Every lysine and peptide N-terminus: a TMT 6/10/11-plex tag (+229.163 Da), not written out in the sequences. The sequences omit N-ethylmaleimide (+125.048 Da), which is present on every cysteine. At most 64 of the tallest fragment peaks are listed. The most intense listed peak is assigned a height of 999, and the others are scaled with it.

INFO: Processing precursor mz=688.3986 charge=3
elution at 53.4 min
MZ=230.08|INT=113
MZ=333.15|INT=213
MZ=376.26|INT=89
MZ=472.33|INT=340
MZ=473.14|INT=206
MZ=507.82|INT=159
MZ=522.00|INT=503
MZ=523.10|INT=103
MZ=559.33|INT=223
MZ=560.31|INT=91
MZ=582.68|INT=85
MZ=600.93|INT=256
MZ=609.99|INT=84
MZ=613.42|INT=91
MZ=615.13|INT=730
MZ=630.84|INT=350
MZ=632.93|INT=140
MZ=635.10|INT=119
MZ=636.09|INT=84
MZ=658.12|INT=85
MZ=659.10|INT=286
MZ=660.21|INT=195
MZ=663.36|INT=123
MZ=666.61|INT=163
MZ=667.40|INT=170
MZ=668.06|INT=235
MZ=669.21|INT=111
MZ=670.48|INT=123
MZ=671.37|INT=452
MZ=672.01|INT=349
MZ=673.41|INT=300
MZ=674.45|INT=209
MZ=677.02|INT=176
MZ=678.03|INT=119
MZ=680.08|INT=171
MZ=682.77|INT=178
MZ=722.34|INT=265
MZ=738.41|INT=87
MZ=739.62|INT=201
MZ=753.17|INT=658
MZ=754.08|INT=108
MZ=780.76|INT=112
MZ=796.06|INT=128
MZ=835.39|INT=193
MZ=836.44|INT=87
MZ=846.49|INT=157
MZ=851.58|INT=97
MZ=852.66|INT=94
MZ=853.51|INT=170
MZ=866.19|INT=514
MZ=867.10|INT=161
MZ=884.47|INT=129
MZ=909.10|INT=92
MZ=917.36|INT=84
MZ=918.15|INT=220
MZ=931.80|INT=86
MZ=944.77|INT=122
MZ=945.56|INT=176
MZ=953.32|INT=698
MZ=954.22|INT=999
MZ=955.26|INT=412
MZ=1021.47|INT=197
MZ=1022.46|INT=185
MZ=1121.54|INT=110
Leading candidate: ENLKVWIYPEGTR - 0.99
Elemental formula: C90[13C]8H153N21[15N]2O25 | Theoretical neutral mass: 2062.1617 Da | Error: +5.9 ppm | Intensity explained: 34% | Bonds covered: 8 of 12 | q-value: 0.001 | Source protein: 1-acyl-sn-glycerol-3-phosphate acyltransferase beta (Agpat2, Q8K3K7) | Protein positions: 163-175 | Taxon: Mus musculus
Explained peaks:
333.15  y3
472.33  b4++
522.00  b5++
559.33  y5
560.31  y5 isotope
615.13  b6++
671.37  b7++
722.34  y6
739.62  y10++
753.17  b8++
796.06  y11++
835.39  y7
836.44  y7 isotope
866.19  b10++
1021.47  y8

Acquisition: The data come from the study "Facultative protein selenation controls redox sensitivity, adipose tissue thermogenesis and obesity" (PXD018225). The sample originates from Mus musculus. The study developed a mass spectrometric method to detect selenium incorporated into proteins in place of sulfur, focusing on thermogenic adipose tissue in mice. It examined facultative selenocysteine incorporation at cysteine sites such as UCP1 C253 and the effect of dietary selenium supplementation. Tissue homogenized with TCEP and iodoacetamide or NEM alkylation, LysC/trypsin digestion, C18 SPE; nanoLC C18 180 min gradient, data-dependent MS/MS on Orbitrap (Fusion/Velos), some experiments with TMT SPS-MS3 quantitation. Protein digestion was performed with trypsin. Instrument used: LTQ Orbitrap Velos. Fragmentation used: CID. Expect fragment mass errors of up to 0.5 m/z.